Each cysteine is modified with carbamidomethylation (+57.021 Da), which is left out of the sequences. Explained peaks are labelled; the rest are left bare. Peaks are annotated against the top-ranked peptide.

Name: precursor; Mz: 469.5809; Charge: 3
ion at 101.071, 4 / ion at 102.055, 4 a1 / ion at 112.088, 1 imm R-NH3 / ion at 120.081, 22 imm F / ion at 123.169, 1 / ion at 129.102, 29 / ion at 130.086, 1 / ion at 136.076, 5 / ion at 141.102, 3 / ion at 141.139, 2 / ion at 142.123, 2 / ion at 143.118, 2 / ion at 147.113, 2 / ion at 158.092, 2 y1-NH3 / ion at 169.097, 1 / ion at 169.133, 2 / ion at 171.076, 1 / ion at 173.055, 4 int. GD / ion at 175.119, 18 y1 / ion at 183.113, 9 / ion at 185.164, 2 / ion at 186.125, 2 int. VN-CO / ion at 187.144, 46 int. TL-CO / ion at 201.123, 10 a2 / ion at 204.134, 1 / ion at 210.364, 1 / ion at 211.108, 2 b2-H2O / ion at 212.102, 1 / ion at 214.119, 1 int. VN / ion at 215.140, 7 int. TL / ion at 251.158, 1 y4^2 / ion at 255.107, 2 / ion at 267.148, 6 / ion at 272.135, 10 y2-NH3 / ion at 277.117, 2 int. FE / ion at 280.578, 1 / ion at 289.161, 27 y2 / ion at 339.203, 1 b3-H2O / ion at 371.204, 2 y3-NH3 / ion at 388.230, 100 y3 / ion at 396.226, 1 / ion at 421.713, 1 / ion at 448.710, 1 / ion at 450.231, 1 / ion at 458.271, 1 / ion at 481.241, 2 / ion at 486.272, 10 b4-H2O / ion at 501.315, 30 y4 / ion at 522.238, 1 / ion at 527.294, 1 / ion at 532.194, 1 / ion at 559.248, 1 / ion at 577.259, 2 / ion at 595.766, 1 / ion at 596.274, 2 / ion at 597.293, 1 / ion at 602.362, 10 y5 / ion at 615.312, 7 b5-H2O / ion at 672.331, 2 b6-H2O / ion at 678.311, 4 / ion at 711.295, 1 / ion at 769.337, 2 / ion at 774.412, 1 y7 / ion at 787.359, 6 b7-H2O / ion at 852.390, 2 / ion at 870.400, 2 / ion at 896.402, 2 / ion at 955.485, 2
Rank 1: EVKFEGDTLVNR (confidence 99%)
PTMs: none
Elemental formula: C61H99N17O21
Error: +0.5 ppm
Matched intensity: 74%
Cleavages seen: 6 of 11
Specificity: one end was not made by the enzyme

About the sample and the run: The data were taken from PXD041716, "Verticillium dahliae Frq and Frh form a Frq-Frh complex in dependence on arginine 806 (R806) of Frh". The material is from Verticillium dahliae JR2. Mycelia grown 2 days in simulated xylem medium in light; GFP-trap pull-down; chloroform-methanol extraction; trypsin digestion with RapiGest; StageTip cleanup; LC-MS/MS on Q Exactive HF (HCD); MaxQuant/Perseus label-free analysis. Digestion of the proteins employed trypsin. Acquired on Q Exactive HF. These are deconvoluted peaks, so an ion of higher charge, the precursor included, can appear at its 1+ m/z.